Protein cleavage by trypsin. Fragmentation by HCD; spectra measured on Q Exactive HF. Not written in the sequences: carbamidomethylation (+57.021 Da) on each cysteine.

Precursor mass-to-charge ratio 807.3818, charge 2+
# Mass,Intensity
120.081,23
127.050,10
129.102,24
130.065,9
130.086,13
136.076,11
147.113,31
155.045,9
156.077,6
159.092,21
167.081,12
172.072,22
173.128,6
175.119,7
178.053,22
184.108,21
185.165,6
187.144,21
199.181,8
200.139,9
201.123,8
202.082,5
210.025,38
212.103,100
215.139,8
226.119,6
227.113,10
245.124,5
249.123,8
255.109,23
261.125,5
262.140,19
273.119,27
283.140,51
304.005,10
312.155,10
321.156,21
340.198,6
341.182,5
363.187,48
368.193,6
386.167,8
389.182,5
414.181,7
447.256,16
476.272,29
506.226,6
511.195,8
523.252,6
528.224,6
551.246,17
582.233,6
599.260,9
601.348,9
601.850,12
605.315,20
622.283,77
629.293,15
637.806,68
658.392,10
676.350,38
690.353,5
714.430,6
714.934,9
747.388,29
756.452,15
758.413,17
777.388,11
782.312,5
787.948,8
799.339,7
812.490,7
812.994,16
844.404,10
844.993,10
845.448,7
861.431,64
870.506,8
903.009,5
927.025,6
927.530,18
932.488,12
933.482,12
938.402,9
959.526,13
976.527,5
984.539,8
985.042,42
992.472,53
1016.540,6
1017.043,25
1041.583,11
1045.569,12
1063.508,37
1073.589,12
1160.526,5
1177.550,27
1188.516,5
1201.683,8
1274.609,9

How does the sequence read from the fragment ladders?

A neutral mass of 1612.749 Da follows from the precursor at m/z 807.3818 with charge 2+.

y series | from C-terminus | start H2O + H+ (19.018):
y1 147.113: +128.095 = K
y2 262.140: +115.027 = D
y3 363.187: +101.047 = T
y4 476.272: +113.085 = L/I
y5 605.315: +129.043 = E
y6 676.350: +71.035 = A
y7 747.388: +71.038 = A
y8 861.431: +114.043 = N
y9 992.472: +131.041 = M
y10 1063.508: +71.036 = A
y11 1177.550: +114.042 = N
y12 1274.609: +97.059 = P
Intact peptide (MH+) less the final y ion: 339.15 = a gap, not read here

Start at 1.007 (a proton) and follow the b series from the N-terminus:
b ion 551.246: +550.239 = a gap, not read here
b ion 622.283: +71.037 = A
b ion 938.402: +316.119 = a mass that would fit C(+57.02) + R

The steps fix [gap 339.15]PNAMNAAELTDK, where a mass stands for residues that they leave open. Mass does not tell L from I, so L stands for either.

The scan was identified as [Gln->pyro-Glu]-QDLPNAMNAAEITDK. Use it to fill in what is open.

- [Gln->pyro-Glu]-QDL: calculated 339.143, observed 339.15
The whole peptide comes to 1612.740 Da, against 1612.749 measured.

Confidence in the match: confident
Explained peaks: 129.102 (y1-H2O), 130.086 (y1-NH3), 147.113 (y1), 262.140 (y2), 283.140 (PNA internal), 312.155 (a3), 363.187 (y3), 386.167 (NAAE internal), 414.181 (PNAM internal), 476.272 (y4), 523.252 (y10-H2O^2), 528.224 (PNAMN internal), 551.246 (b5), 599.260 (PNAMNA internal), 605.315 (y5), 622.283 (b6), 629.293 (y12-NH3^2), 637.806 (y12^2), 676.350 (y6), 747.388 (y7), 844.404 (y8-NH3), 861.431 (y8), 938.402 (b9), 992.472 (y9), 1063.508 (y10), 1160.526 (y11-NH3), 1177.550 (y11), 1274.609 (y12)